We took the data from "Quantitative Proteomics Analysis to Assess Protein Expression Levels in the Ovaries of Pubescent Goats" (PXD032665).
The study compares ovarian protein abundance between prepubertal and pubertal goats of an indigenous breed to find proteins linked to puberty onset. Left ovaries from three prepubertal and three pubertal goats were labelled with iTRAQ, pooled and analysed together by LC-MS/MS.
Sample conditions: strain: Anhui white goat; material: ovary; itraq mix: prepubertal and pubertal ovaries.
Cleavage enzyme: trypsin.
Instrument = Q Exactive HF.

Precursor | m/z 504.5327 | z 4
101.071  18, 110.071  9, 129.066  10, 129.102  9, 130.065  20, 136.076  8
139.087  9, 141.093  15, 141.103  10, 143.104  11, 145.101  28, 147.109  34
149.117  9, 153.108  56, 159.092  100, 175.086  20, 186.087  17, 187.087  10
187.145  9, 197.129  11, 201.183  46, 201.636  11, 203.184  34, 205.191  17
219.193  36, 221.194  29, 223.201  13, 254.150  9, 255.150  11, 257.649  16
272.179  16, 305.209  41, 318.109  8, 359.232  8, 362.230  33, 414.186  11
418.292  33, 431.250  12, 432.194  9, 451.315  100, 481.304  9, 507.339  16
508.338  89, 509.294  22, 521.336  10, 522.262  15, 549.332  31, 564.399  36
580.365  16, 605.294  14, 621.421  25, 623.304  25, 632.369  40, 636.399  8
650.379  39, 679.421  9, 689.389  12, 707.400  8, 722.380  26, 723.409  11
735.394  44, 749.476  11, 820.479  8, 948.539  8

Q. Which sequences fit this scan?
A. [iTRAQ8plex]-GC[Carbamidomethyl]TVWLTGLSGAGK[iTRAQ8plex]
Posterior probability: 99%

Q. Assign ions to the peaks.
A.
159.09 → immonium W
186.09 → int. GAG
305.21 → intact tag
362.23 → b1
451.32 → y1
508.34 → y2
522.26 → b2
605.29 → b3-H2O
623.30 → b3
636.40 → y4
722.38 → b4

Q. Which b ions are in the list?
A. b1, b2, b3 and b4.

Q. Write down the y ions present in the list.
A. y1, y2 and y4.